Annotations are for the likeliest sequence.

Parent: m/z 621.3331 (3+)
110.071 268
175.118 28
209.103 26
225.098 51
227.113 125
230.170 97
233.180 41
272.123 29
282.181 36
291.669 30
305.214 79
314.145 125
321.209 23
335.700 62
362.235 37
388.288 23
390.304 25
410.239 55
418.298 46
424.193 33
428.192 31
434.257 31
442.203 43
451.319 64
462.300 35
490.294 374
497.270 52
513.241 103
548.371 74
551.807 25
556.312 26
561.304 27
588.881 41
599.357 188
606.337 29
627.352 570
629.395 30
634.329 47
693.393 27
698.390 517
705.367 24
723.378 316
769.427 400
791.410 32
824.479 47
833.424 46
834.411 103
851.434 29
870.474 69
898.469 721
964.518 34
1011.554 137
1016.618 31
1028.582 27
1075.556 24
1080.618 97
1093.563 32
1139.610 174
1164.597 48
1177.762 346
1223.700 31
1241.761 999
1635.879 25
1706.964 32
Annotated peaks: 227.113 y2 +HA | 314.145 y3 +S | 442.203 y4 +Q | 513.241 y5 +A | 723.378 y7 +PL | 851.434 y8 +Q | 964.518 y9 +I | 1093.563 y10 +E | 1164.597 y11 +A | 362.235 b1 +[TMTpro]-G | 490.294 b2 +Q | 627.352 b3 +H | 698.390 b4 +A | 769.427 b5 +A | 898.469 b6 +E | 1011.554 b7 +I | 1139.610 b8 +Q | 1635.879 b13 | 209.103 y2-H2O | 424.193 y4-H2O | 705.367 y7-H2O | 833.424 y8-H2O | 834.411 y8-NH3 | 1075.556 y10-H2O | 497.270 b7-H2O++ | 561.304 b8-H2O++ | 462.300 a2 | 599.357 a3 | 870.474 a6 | 225.098 int(SH) | 272.123 int(AAE) | 282.181 int(PLA) | 410.239 int(QPLA) | 634.329 int(PLAQSH) | 110.071 H immonium | 305.214 whole tag
Interpretation: [TMTpro]-GQHAAEIQPLAQSHA
Confidence: 0.99
Theoretical neutral mass: 1860.9767 Da
Matched intensity: 68%
Bonds covered: 12 of 14
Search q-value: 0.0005
From protein: Myoglobin (Mb, P04247)
Location: 81-95
Species: Mus musculus
Observed mass: 1860.977 Da
Order taken from the database: P9-L10, H14-A15

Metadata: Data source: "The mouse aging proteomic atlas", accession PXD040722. Sample: Mus musculus. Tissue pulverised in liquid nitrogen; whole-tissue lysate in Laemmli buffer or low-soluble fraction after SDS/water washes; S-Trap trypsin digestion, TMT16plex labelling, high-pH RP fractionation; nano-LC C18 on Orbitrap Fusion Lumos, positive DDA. Sample details: strain: C57BL/6J; genotype: wild type; mixed in run: ages 6, 15, 24 and 30 months. Peptides were generated by digestion with trypsin. Instrument: Orbitrap Fusion Lumos.